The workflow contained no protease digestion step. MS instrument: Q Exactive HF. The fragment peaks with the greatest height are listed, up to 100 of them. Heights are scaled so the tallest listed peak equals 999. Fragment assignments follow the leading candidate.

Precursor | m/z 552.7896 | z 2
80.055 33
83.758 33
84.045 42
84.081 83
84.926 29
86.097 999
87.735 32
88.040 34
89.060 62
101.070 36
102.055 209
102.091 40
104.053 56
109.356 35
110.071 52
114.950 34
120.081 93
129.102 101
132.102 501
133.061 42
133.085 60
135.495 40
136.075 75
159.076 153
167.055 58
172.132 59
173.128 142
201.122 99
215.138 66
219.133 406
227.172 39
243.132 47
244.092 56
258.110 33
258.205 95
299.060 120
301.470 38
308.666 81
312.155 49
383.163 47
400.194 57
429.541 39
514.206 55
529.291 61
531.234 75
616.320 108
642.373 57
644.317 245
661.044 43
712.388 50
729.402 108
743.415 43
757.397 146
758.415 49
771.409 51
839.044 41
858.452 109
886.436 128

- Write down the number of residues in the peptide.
  Number of residues: 9.

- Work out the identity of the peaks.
  132.102  y1 +L
219.133  y2 +S
244.092  b2 +DQ
400.194  b3 +R
531.234  b4 +M
644.317  b5 +L
757.397  b6 +L
886.436  b7 +E
201.122  y2-H2O
383.163  b3-NH3
514.206  b4-NH3
88.040  a1
616.320  a5
729.402  a6
858.452  a7
215.138  int(LE-CO)
243.132  int(LE)
529.291  int(QRML)
84.045  imm(E-H2O)
86.097  imm(L/I)
101.070  imm(Q)
102.055  imm(E)
104.053  imm(M)

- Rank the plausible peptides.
  1. DQRMLLESL | 0.99